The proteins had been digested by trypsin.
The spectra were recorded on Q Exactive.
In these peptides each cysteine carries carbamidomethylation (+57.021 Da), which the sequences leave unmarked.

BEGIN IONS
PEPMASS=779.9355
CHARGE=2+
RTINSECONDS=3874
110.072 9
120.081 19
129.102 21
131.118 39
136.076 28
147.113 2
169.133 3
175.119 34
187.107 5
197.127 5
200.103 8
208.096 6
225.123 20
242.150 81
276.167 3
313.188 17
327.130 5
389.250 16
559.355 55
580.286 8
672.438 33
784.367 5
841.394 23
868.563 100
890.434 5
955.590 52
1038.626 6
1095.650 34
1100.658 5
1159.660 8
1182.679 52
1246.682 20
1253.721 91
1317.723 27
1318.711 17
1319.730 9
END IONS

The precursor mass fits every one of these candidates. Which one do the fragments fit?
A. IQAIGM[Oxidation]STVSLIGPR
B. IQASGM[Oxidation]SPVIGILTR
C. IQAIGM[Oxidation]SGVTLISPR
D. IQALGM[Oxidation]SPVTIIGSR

B
Matched b and y ion counts: 5 for A, 12 for B, 5 for C and 5 for D.

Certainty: very high
Peak annotations:
y1	175.119
y2	276.167
y3	389.250
y5	559.355
y6	672.438
y8	868.563
y9	955.590
y11	1159.660
y12	1246.682
y13	1317.723
b2	242.150
b3	313.188
y10-CH4SO	1038.626
y11-CH4SO	1095.650
y12-CH4SO	1182.679
y13-CH4SO	1253.721
b2-NH3	225.123
internal PV-CO	169.133
internal PV	197.127
internal QA	200.103